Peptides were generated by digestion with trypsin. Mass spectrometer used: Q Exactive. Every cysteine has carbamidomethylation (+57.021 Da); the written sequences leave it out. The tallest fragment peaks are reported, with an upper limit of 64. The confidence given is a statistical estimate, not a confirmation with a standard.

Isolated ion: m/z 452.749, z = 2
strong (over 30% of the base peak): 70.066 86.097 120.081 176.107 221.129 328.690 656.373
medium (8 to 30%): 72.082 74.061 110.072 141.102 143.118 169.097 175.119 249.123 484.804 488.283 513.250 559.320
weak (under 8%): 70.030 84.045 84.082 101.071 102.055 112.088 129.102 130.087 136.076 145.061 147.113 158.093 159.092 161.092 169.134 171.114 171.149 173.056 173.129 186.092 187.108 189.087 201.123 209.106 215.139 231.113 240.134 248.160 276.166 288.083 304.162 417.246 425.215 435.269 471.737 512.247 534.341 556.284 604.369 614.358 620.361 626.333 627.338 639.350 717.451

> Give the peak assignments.
175.12 -> y1 +R; 304.16 -> y2 +E; 417.25 -> y3 +L; 488.28 -> y4 +A; 559.32 -> y5 +A; 656.37 -> y6 +P; 328.69 -> y6++; 249.12 -> b2 +FT; 158.09 -> y1-NH3; 639.35 -> y6-NH3; 231.11 -> b2-H2O; 221.13 -> a2; 141.10 -> int. PA-CO; 169.10 -> int. PA; 240.13 -> int. PAA; 70.07 -> imm P; 74.06 -> imm T; 84.05 -> imm E-H2O; 86.10 -> imm L/I; 102.06 -> imm E; 112.09 -> imm R-NH3; 120.08 -> imm F

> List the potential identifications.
{"FTPAALER": "confident, 99%"}

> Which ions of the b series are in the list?
b2.

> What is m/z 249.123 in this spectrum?
The ion at m/z 249.123 is b2, corresponding to the first 2 residues (FT), charge 1+.

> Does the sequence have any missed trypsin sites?
No missed cleavages.

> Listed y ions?
y1, y2, y3, y4, y5 and y6.